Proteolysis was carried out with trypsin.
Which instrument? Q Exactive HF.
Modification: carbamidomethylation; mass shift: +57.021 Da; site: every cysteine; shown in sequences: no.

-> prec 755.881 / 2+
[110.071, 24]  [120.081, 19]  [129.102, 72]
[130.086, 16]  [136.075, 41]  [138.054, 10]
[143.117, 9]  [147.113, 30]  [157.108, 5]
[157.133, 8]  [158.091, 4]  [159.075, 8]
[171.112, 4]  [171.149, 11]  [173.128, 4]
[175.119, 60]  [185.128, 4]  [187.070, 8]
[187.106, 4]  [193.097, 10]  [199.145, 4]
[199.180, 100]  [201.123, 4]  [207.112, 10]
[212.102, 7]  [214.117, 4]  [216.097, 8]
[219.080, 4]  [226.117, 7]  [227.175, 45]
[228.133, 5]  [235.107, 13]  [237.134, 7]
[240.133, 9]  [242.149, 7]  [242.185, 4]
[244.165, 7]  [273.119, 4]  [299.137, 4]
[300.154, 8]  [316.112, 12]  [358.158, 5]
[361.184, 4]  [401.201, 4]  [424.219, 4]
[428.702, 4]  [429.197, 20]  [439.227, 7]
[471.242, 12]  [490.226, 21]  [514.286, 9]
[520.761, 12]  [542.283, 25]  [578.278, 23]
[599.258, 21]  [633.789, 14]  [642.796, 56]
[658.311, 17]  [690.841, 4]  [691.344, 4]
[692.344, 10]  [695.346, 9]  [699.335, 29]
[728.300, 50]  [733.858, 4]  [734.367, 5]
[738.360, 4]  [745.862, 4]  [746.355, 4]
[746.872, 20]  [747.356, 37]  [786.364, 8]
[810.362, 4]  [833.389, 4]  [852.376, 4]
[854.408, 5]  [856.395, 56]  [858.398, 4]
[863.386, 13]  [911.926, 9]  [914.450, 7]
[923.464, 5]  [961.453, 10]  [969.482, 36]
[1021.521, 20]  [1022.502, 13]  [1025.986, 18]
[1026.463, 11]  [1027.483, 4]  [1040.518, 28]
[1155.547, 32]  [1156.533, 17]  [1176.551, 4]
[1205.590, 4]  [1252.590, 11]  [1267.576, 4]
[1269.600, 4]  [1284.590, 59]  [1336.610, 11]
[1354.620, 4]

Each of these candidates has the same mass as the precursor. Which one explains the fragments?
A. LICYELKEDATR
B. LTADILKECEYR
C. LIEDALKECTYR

Which one? C, LIEDALKECTYR. A count of matched b and y ions gives 5 for A, 4 for B and 17 for C.

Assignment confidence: near certain, 99%
Marked peaks: a2 199.180, y1 175.119, y10 1284.590, y10++ 642.796, y6 856.395, y5 728.300, b2 227.175, immonium Y 136.075, precursor-NH3++ 747.356, y7 969.482, y9 1155.547, y11++ 699.335, y8 1040.518, b5 542.283, y9++ 578.278, y4 599.258, int. IEDA 429.197, precursor-H2O++ 746.872, y10-H2O++ 633.789, y8-H2O 1022.502, b4 471.242, int. EDA 316.112, y8++ 520.761, a5 514.286, int. AL-CO 157.133, int. DAL 300.154, int. DA-CO 159.075, int. DA 187.070, y3 439.227, int. IED 358.158, y1-H2O 157.108, y6++ 428.702, int. AL 185.128, int. LK 242.185, y1-NH3 158.091, y10-NH3 1267.576